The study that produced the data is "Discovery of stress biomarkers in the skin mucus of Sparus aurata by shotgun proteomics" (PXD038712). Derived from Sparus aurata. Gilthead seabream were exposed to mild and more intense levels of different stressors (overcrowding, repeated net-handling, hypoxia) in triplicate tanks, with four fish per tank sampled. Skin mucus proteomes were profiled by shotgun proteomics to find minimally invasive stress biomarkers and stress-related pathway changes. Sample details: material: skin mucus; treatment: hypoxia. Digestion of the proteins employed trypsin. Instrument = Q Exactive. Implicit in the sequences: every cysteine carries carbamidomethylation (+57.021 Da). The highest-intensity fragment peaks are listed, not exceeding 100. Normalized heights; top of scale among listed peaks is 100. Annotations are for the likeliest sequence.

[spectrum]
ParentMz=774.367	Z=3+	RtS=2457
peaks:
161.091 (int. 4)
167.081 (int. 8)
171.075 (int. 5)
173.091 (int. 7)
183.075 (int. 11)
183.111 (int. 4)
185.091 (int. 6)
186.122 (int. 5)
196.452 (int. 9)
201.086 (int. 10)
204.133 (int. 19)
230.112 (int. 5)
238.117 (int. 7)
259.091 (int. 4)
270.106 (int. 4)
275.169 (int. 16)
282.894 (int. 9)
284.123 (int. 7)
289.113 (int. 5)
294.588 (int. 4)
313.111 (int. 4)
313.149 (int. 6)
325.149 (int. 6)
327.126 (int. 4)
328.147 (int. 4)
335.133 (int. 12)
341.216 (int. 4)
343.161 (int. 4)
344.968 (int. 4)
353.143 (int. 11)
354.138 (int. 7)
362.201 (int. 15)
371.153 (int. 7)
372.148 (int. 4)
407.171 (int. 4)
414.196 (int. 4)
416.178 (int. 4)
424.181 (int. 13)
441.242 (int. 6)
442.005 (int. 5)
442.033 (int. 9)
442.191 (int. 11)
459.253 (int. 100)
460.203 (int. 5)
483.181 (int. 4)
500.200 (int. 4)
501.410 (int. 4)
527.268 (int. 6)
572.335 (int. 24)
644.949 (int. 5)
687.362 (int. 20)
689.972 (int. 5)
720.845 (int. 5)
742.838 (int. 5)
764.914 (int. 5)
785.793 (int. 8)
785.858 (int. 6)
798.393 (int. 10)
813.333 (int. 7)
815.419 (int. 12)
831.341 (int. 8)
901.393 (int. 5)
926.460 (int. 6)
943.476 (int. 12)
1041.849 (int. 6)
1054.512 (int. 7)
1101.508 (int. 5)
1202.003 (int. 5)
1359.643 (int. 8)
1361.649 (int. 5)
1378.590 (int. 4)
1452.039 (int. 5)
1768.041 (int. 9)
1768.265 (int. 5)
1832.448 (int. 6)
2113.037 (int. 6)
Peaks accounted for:
204.133,y2
275.169,y3
362.201,y4
459.253,y5
572.335,y6
687.362,y7
815.419,y8
943.476,y9
1359.643,y13
201.086,b2
460.203,b5
1378.590,b14
186.122,y2-H2O
441.242,y5-H2O
798.393,y8-NH3
1054.512,y10-NH3
527.268,y10-H2O^2+
183.075,b2-H2O
284.123,b3-H2O
371.153,b4-H2O
442.191,b5-H2O
831.341,b9-H2O
173.091,a2
167.081,internal-PS-H2O
185.091,internal-PS
289.113,internal-SNS
313.149,internal-PSAG
372.148,internal-QQD
Best match: EATSASNSTLSSNQQQDLPSAGK
P(correct): 0.99
Modified residues: none; Molecular formula: C92H153N29O41; Calculated mass: 2320.0779 Da; Backbone bonds with an ion: 11 of 22; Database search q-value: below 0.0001; Protein: Crystallin beta-gamma domain containing 1a (crybg1a, A0A671W128); Protein positions: 1830-1852; Observed mass: 2320.079 Da; Residues the ladder does not order: E1-A2, T3-A5, S6-L10, S11-Q14, G22-K23